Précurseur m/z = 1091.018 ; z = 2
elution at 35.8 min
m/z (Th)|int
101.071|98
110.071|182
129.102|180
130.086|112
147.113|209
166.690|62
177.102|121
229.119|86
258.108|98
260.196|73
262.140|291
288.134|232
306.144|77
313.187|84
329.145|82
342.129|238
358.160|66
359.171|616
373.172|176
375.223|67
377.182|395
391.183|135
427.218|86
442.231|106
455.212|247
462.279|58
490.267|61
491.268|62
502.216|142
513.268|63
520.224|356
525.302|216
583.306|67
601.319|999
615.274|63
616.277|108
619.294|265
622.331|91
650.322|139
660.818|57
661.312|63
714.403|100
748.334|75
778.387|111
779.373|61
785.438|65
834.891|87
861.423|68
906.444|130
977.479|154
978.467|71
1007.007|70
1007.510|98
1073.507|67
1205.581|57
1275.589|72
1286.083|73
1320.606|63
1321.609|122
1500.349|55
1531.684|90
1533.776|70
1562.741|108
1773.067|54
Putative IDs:
1) ALQEAHQQALDDLQ[Deamidated]VEEDK, strong, 90%
Calculated mass: 2180.0233 Da; Intensity explained: 42%; Backbone bonds with an ion: 15 of 18; Source protein: Myosin-6 (MYH6, P13533); Position in protein: 1000-1018; Neutral mass: 2180.021 Da; Order taken from the database: A1-Q3, L10-D11
Fragment assignments:
147.11	y1
262.14	y2
391.18	y3
520.22	y4
619.29	y5
748.33	y6
861.42	y7
1275.59	y11
834.89	y14++
313.19	b3
442.23	b4
513.27	b5
650.32	b6
778.39	b7
906.44	b8
977.48	b9
1205.58	b11
1320.61	b12
660.82	b12++
1562.74	b14
129.10	y1-H2O
130.09	y1-NH3
373.17	y3-H2O
502.22	y4-H2O
622.33	a6
329.15	QEA internal
358.16	DLQ[Deamidated] internal
101.07	Imm-Q
110.07	Imm-H

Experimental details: The sample originates from Homo sapiens. The sample: clinical group: histologically normal; time: adult; material: heart; extract: basic reversed-phase peptide fractionation; method: basic reversed-phase fractionation, LTQ Orbitrap Velos; fraction: 04. Digestion was done with trypsin. MS2 fragmentation method: HCD.